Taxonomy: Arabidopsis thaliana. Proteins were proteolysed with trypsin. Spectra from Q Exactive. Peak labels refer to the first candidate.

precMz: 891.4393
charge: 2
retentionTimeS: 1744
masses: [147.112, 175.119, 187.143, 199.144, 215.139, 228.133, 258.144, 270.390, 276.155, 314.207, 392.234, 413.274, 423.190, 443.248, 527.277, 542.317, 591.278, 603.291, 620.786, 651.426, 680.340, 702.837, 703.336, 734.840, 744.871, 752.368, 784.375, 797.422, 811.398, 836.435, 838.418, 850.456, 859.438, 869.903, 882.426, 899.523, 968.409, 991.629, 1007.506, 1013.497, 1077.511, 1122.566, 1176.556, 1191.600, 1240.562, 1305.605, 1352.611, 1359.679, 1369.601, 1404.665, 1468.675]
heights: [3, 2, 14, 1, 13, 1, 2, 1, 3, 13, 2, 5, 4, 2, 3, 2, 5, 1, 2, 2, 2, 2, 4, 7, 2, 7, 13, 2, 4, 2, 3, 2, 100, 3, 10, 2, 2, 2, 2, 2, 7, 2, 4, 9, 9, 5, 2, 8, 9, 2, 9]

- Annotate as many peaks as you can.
  y1 147.112; a2 187.143; internal VV 199.144; b2 215.139; y2-H2O 258.144; y2 276.155; b3 314.207; b4 413.274; y3 423.190; b5 542.317; y5 591.278; y10++ 620.786; b12++ 680.340; y12-CH4SO++ 702.837; y12++ 734.840; y13++ 784.375; y7-CH4SO 797.422; parent-CH4SO++ 859.438; parent-H2O++ 882.426; y9-CH4SO 1013.497; y10-CH4SO 1176.556; b10 1191.600; y10 1240.562; y11-CH4SO 1305.605; b12 1359.679; y11 1369.601; y12-CH4SO 1404.665; y12 1468.675

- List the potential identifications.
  {"TIVVEYTDRNPAM[+15.9949]EK": "secure"}

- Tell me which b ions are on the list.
  b2, b3, b4, b5, b10 and b12.

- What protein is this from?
  Kinetochore protein NDC80 homolog (NDC80, Q9M1G5), residues 260 to 274.

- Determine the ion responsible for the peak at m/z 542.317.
  m/z 542.317 is due to b5, that is, the first 5 residues (TIVVE), charge 1+.